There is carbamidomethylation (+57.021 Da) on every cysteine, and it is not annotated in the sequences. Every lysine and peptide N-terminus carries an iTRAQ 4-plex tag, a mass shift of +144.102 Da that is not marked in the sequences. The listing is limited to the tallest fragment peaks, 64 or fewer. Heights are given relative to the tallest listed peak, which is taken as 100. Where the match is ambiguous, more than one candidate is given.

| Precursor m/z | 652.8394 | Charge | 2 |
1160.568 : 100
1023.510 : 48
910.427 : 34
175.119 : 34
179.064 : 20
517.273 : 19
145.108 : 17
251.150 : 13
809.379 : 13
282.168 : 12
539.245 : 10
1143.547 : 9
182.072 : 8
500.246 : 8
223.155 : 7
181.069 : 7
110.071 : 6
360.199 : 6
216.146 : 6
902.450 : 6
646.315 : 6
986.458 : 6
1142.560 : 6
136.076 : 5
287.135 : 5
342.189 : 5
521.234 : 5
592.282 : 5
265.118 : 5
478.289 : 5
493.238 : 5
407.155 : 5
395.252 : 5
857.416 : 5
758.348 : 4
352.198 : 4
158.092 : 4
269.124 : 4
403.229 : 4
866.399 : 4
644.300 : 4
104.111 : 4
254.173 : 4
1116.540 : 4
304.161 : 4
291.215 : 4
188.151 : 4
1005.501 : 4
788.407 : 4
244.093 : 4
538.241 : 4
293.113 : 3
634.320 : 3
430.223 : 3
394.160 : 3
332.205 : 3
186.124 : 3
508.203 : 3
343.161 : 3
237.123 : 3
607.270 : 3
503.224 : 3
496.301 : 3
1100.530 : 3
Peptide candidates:
1. HLTYENVER (confident, 99%)
Chemical formula: C54[13C]3H89N16[15N]O18 | Calculated mass: 1303.6642 Da | Precursor error: -0.0 ppm | Matched intensity: 49% | Bond coverage: 8 of 8 | Residues whose order the peaks leave open: none
Interpreted peaks: 175.119 -> y1; 304.161 -> y2; 403.229 -> y3; 517.273 -> y4; 646.315 -> y5; 809.379 -> y6; 910.427 -> y7; 1023.510 -> y8; 282.168 -> b1; 395.252 -> b2; 496.301 -> b3; 788.407 -> b5; 902.450 -> b6; 158.092 -> y1-NH3; 287.135 -> y2-NH3; 500.246 -> y4-NH3; 1005.501 -> y8-H2O; 478.289 -> b3-H2O; 254.173 -> a1; 237.123 -> int TY-CO; 244.093 -> int EN; 265.118 -> int TY; 293.113 -> int YE; 343.161 -> int ENV; 394.160 -> int TYE; 407.155 -> int YEN; 508.203 -> int TYEN; 110.071 -> Imm-H; 136.076 -> Imm-Y; 145.108 -> whole tag

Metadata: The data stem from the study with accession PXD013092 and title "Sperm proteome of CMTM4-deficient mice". The origin of the sample is Mus musculus. Recorded for this sample: material: sperm; itraq mix: Cmtm4 knockout and wild type. enzyme=trypsin. Measured on Q Exactive.